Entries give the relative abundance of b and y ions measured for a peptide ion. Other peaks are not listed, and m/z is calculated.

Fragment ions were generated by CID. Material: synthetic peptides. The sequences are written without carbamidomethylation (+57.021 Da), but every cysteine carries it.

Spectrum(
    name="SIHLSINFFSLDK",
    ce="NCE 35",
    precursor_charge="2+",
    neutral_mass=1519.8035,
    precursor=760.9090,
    mass_to_charge=np.array([262.140,338.182,375.224,451.266,462.256,538.298,609.324,651.382,660.851,717.393,870.436,912.494,983.520,1059.562,1070.552,1146.594,1183.636,1259.678,1320.695,1374.705]),
    intensity=np.array([2,17,1,12,6,5,5,11,100,2,14,5,14,7,59,2,31,2,4,4]),
    ion=["y2","b3","y3","b4","y4","b5","y5","b6","y11^2","y12^2","y7","b8","y8","b9","y9","b10","y10","b11","y11","b12"]
)

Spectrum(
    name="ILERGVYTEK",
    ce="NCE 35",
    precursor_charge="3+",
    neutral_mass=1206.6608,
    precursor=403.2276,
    mass_to_charge=np.array([227.175,270.637,334.708,377.203,426.732,491.254,540.266,547.796]),
    intensity=np.array([7,1,2,1,2,100,5,39]),
    ion=["b2","y4^2","b6^2","y3","y7^2","y8^2","y4","y9^2"]
)

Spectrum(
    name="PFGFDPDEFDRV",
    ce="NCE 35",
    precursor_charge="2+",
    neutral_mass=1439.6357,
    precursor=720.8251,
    mass_to_charge=np.array([245.128,274.187,302.150,389.214,439.206,449.218,496.720,536.283,564.245,570.254,598.765,661.298,662.286,665.325,672.299,776.325,780.352,877.405,905.368,992.432,1139.500,1167.463,1196.522,1343.590]),
    intensity=np.array([6,4,4,2,1,6,2,7,57,2,2,12,20,10,22,7,2,100,4,24,5,5,32,4]),
    ion=["b2","y2","b3","y3","y7^2","b4","y8^2","y4","b5","y9^2","y10^2","b6","b11^2","y5","y11^2","b7","y6","y7","b8","y8","y9","b10","y10","y11"]
)

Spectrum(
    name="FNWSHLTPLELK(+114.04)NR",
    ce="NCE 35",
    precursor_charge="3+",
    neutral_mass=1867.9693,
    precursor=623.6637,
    mass_to_charge=np.array([262.119,266.154,289.162,322.696,387.217,393.190,443.759,448.198,492.240,531.300,535.230,542.809,548.782,599.351,613.304,644.384,667.881,669.846,672.289,711.397,773.426,785.373,790.915,804.436,847.936,861.458,886.510,983.563,1084.611,1096.557,1197.695,1225.600,1338.684]),
    intensity=np.array([12,2,24,12,6,2,9,5,100,66,26,13,26,14,37,51,9,23,6,19,57,15,24,38,9,14,71,20,4,8,1,10,2]),
    ion=["b2","y3^2","y2","y4^2","y5^2","b6^2","y6^2","b3","b8^2","y3","b4","y8^2","b9^2","y9^2","b10^2","y4","y10^2","b11^2","b5","y11^2","y5","b6","b12^2","y12^2","b13^2","y13^2","y6","y7","y8","b9","y9","b10","b11"]
)

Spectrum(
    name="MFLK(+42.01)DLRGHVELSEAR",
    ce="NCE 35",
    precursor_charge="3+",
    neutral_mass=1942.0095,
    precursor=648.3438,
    mass_to_charge=np.array([246.156,279.116,375.199,392.200,462.231,470.746,473.763,499.257,502.273,562.306,570.803,575.315,577.307,620.337,633.849,677.333,684.858,691.363,704.357,741.400,776.416,784.916,790.417,803.426,832.958,849.438,884.956,906.492,946.518,997.506,1003.539,1140.598,1239.667]),
    intensity=np.array([25,12,2,6,10,2,2,2,3,5,55,20,12,26,49,9,29,40,39,17,61,5,1,27,100,43,7,37,5,4,3,4,2]),
    ion=["y2","b2","y3","b3","y4","y8^2","b7^2","y9^2","b8^2","b4","b9^2","y5","y10^2","b10^2","y11^2","b5","b11^2","y12^2","y6","b12^2","y13^2","b13^2","b6","y7","y14^2","b14^2","b15^2","y15^2","b7","y9","b8","b9","b10"]
)

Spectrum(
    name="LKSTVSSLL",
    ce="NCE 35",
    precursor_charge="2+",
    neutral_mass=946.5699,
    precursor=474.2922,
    mass_to_charge=np.array([242.186,245.186,329.218,332.218,352.203,408.745,417.750,419.250,430.266,518.318,529.334,616.366,619.366,703.398,706.398,816.483,834.493]),
    intensity=np.array([27,21,3,7,1,32,3,61,12,12,88,21,3,21,37,100,7]),
    ion=["b2","y2","b3","y3","b7^2","b8^2","y8^2","y4","b4","y5","b5","b6","y6","b7","y7","b8","y8"]
)

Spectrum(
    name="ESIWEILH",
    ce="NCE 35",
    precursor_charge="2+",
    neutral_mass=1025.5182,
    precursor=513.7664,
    mass_to_charge=np.array([156.077,217.082,269.161,330.166,349.187,382.245,405.729,449.245,645.288,697.367,758.372,810.451,871.456,897.483]),
    intensity=np.array([15,4,55,5,26,85,28,4,3,100,1,8,4,2]),
    ion=["y1","b2","y2","b3","y5^2","y3","y6^2","y7^2","b5","y5","b6","y6","b7","y7"]
)